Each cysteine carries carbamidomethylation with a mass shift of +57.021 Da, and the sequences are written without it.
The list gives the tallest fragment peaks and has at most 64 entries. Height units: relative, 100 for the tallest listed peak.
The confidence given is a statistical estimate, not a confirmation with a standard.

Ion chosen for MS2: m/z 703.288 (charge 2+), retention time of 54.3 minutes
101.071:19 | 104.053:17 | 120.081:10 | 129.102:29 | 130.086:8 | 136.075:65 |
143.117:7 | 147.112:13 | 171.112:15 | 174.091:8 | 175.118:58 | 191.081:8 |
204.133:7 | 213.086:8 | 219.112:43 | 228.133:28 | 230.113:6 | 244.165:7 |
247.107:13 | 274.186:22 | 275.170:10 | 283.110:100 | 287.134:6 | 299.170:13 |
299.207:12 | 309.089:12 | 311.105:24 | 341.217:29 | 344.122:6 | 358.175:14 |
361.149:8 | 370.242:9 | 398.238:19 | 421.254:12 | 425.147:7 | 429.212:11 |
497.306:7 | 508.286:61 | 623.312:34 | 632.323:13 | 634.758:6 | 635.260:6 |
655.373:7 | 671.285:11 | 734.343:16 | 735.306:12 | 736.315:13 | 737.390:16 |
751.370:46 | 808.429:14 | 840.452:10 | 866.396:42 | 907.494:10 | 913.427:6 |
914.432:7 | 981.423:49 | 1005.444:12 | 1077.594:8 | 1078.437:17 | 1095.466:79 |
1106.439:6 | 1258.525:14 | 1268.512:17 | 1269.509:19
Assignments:
mz,ion
175.12,y1
274.19,y2
421.25,y3
508.29,y4
623.31,y5
751.37,y6
866.40,y7
981.42,y8
1095.47,y9
1258.53,y10
311.11,b2
425.15,b3
734.34,y6-NH3
1078.44,y9-NH3
247.11,b2-CH4SO
361.15,b3-CH4SO
283.11,a2
671.29,precursor-CH4SO++
101.07,Imm-Q
104.05,Imm-M
120.08,Imm-F
136.08,Imm-Y
Sequence: M(ox)YNDDQDSFVR
Reliability: confident
Formula: C58H84N16O23S | Monoisotopic mass: 1404.5616 Da | Bond coverage: 10 of 10 | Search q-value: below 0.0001 | Observed mass: 1404.561 Da | Residues the ladder does not order: none
Another precursor seems to contribute: VAGVAVVAPNANPPK, charge 2, m/z 702.40; its peaks: y1 147.11, b2 171.11, b3 228.13, y2 244.17, y3 341.22, b5 398.24, b6 497.31, y7 737.39, y8 808.43, y9 907.49, y11 1077.59

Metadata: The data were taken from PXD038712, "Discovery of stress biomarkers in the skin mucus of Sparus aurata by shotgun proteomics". This sample is of Sparus aurata origin. Experimental condition: material: skin mucus; treatment: repeated net-handling. The protease here was trypsin. Spectra were acquired on Q Exactive.